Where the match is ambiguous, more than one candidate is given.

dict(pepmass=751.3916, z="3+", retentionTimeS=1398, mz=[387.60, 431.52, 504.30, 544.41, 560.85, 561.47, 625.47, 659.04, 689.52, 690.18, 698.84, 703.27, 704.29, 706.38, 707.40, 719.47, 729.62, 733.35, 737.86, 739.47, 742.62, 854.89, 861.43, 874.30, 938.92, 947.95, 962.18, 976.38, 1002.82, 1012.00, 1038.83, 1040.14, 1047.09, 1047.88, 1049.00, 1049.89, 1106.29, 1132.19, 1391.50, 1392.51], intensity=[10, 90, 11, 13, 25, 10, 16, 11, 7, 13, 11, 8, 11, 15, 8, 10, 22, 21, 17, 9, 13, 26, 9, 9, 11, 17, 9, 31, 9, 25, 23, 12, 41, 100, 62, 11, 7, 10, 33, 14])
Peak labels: 431.52 -> y4 2+ | 504.30 -> y3 | 544.41 -> b4 | 560.85 -> y7 2+ | 625.47 -> y8 2+ | 690.18 -> y9 2+ | 854.89 -> y13 2+ | 861.43 -> y4 | 874.30 -> b8 | 938.92 -> b16 2+ or y15-H2O 2+ | 947.95 -> y15 2+ | 976.38 -> y5 or y16 2+ | 1391.50 -> b13 | 1392.51 -> b13 isotope
Proposed peptides:
  [TMT6plex]-AGGEGGSEEEGSDK[TMT6plex]GAK[TMT6plex] (99%)
Molecular formula: C84[13C]12H157N22[15N]3O36
Precursor error: -0.3 ppm
Protein match: Neurofilament medium polypeptide (NEFM, P07197)
Location: 777-793
Protein's organism: Homo sapiens
Residues the ladder does not order: A1-G2, G3-E4, G5-E8, G11-D13, G15-K17

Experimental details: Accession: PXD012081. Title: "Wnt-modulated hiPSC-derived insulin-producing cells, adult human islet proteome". Taxon: Homo sapiens. Peptides were produced with trypsin as the protease. Acquisition details: instrument Orbitrap Fusion, fragmentation CID. Fragment tolerance: 0.5 m/z.